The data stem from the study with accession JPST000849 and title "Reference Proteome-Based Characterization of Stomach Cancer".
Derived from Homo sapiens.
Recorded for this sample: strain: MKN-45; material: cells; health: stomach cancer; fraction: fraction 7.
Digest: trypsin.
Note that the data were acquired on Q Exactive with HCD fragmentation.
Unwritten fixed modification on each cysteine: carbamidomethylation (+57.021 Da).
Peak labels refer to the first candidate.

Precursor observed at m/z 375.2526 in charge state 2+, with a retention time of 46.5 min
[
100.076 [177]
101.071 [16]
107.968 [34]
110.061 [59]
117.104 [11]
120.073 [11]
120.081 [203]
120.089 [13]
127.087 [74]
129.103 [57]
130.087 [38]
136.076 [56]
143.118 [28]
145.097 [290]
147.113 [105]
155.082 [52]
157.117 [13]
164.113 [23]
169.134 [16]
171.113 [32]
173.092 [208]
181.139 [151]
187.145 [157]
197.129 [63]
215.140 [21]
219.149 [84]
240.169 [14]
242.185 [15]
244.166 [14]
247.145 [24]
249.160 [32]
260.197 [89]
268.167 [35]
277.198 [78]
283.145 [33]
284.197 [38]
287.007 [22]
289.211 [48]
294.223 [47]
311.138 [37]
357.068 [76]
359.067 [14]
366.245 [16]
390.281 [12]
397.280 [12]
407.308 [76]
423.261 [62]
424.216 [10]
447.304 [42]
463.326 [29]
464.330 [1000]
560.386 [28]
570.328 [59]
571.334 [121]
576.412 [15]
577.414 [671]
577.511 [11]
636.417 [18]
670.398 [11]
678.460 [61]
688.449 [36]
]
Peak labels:
| m/z | ion |
|---|---|
| 181.14 | y1 |
| 294.22 | y2 |
| 407.31 | y3 |
| 464.33 | y4 |
| 577.41 | y5 |
| 289.21 | y5²⁺ |
| 678.46 | y6 |
| 173.09 | b2 |
| 164.11 | y1-NH3 |
| 277.20 | y2-NH3 |
| 390.28 | y3-NH3 |
| 447.30 | y4-NH3 |
| 560.39 | y5-NH3 |
| 155.08 | b2-H2O |
| 268.17 | b3-H2O |
| 145.10 | a2 |
| 366.25 | parent-H2O²⁺ |
| 143.12 | int. IG-CO |
| 171.11 | int. IG |
| 187.15 | int. TI-CO |
| 197.13 | int. TI-H2O |
| 215.14 | int. TI |
| 284.20 | int. IGL |
| 397.28 | int. IGLI |
Best match: ATIGLIR(+6)
Match confidence: 0.99
Modified residues: a heavy SILAC label on R7; Theoretical neutral mass: 748.4903 Da; Mass error: +0.5 ppm; Bonds covered: 6 of 6; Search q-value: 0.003; Protein: Junction plakoglobin (JUP, P14923); Residues: 500-506; Organism: Homo sapiens; Measured neutral mass: 748.491 Da; Residues whose order the peaks leave open: none